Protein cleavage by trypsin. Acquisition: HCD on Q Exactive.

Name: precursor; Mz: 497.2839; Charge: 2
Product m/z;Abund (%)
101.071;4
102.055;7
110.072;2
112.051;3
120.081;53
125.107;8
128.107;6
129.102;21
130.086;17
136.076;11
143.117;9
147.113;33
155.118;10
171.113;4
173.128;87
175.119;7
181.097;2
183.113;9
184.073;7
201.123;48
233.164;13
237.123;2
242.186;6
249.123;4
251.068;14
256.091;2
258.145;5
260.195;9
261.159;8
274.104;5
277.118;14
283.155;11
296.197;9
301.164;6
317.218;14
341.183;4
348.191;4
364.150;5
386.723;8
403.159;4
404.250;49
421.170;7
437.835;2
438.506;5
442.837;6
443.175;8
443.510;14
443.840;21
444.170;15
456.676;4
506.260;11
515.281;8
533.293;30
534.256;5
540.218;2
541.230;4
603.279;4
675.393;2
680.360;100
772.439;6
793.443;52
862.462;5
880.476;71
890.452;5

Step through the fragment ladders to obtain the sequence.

The precursor appears at m/z 497.2839 with charge 2+; its neutral mass is 992.553 Da.

The y ladder begins at 19.018 (water plus a proton) and is read from the C-terminus:
y1 147.113: +128.095 = K
y2 260.195: +113.082 = L/I
y3 317.218: +57.023 = G
y4 404.250: +87.032 = S
y5 533.293: +129.043 = E
y6 680.360: +147.067 = F
y7 793.443: +113.083 = L/I
y8 880.476: +87.033 = S
Subtract the last y ion from the whole peptide (MH+): 113.08 = L/I

This spectrum was matched to LSIFESGIK, which has a computed mass of 992.554 Da. The steps do not tell L from I, so the letters chosen there are not shown by the ladders.

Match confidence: confident
Ion assignments: immonium E = 102.055; immonium F = 120.081; y1-18 = 129.102; y1-17 = 130.086; int(GI-28) = 143.117; y1 = 147.113; int(GI) = 171.113; a2 = 173.128; b2-18 = 183.113; b2 = 201.123; int(IF-28) = 233.164; y2-18 = 242.186; int(FE-28) = 249.123; int(ESG-18) = 256.091; y5-18(2+) = 258.145; y2 = 260.195; int(IF) = 261.159; int(ESG) = 274.104; int(FE) = 277.118; b3-18 = 296.197; y3 = 317.218; int(SIF) = 348.191; int(FES) = 364.150; y4 = 404.250; int(FESG) = 421.170; y5-18 = 515.281; y5 = 533.293; y6 = 680.360; y7 = 793.443; y8-18 = 862.462; y8 = 880.476